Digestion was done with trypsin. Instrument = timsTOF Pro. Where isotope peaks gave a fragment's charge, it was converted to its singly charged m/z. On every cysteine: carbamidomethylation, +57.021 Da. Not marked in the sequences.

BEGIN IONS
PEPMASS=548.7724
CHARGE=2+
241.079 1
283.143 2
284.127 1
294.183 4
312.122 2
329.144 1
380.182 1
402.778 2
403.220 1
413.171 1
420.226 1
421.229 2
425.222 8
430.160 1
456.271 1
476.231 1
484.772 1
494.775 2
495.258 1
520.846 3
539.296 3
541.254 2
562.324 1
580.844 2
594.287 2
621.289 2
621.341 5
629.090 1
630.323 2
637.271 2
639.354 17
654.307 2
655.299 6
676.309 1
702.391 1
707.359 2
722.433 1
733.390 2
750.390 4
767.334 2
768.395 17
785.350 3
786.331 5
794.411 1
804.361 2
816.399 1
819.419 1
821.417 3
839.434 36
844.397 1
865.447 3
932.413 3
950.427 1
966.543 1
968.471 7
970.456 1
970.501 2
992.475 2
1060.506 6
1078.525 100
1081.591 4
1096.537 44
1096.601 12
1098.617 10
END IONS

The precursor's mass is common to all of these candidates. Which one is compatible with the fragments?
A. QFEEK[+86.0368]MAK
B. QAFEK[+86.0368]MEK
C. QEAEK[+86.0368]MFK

Answer: C
Ion types: b and y; matched: 3 for A, 2 for B and 9 for C.

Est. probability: 90%
Interpreted peaks:
- y2, 294.18
- y3, 425.22
- y4, 639.35
- y5, 768.40
- y6, 839.43
- y6++, 420.23
- y7, 968.47
- b3, 329.14
- b7, 950.43
- y4-H2O, 621.34
- y5-H2O, 750.39
- y6-H2O, 821.42
- y7-NH3++, 476.23
- b2-NH3, 241.08
- b3-NH3, 312.12
- b5-H2O, 654.31
- b5-NH3, 655.30
- b6-H2O, 785.35
- b6-NH3, 786.33
- b7-H2O, 932.41
- prec, 1096.54